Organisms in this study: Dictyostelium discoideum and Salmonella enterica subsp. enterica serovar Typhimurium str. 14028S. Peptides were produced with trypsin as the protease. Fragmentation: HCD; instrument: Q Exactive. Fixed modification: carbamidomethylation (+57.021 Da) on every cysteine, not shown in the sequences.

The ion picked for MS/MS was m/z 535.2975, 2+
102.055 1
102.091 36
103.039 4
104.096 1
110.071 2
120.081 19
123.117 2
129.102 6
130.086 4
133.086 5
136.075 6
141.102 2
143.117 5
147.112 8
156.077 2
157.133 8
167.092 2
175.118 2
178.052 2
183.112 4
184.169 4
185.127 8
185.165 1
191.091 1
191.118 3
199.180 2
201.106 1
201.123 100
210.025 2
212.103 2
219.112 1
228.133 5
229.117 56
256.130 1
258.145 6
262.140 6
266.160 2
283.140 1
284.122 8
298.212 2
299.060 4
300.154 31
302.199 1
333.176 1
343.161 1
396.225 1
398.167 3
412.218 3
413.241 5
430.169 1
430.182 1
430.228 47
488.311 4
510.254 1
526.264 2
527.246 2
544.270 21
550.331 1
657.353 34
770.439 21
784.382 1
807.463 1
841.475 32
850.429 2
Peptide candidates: {"DLALLNPADK": "99%"}
Modifications: none | Calculated mass: 1068.5815 Da | Matched intensity: 75% | From protein: CNNM transmembrane domain-containing protein (DDB_G0279807, Q54W99) | Position in protein: 253-262 | Organism: Dictyostelium discoideum | Measured neutral mass: 1068.580 Da | Stretches of unproven order: D1-L2
Ion assignments:
- y1-H2O, 129.102
- y1-NH3, 130.086
- y1, 147.112
- internal-LA-CO, 157.133
- internal-LA, 185.127
- a2, 201.123
- internal-NP, 212.103
- internal-LN, 228.133
- b2, 229.117
- y2, 262.140
- internal-NPA, 283.140
- internal-PAD, 284.122
- internal-LAL, 298.212
- b3, 300.154
- y3, 333.176
- internal-LNPA, 396.225
- internal-NPAD, 398.167
- y4-H2O, 412.218
- b4, 413.241
- y4, 430.228
- y5-H2O, 526.264
- y5-NH3, 527.246
- y5, 544.270
- y6, 657.353
- y7, 770.439
- y8, 841.475